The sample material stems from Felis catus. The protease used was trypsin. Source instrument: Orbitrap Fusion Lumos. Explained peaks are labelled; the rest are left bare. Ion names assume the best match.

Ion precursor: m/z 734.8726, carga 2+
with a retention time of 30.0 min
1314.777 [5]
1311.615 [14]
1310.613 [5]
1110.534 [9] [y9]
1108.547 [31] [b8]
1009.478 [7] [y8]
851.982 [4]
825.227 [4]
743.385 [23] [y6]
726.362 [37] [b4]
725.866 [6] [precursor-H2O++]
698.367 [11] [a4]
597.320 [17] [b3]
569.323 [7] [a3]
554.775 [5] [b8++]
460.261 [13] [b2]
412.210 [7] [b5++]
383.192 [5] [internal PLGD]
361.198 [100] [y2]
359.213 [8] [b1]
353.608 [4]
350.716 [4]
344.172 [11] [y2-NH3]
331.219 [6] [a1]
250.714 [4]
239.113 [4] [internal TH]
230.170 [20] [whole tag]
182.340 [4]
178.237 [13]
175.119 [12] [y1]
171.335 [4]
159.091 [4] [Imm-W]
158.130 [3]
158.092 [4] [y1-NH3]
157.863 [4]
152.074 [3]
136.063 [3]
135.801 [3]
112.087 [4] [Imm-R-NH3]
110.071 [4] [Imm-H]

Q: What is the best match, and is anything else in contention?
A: [TMT6plex]-ETHEPLGDWR
ID confidence: very strong

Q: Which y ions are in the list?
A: y1, y2, y6, y8 and y9.

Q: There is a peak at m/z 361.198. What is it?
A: m/z 361.198: y2, the last 2 residues (WR), charge 1+.

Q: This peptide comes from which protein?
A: Multifunctional fusion protein (ALDH4A1, A0ABI7YPM2), residues 549 to 558.

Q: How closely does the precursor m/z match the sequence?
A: Compared with the calculated m/z (734.8727), the error amounts to -0.2 ppm.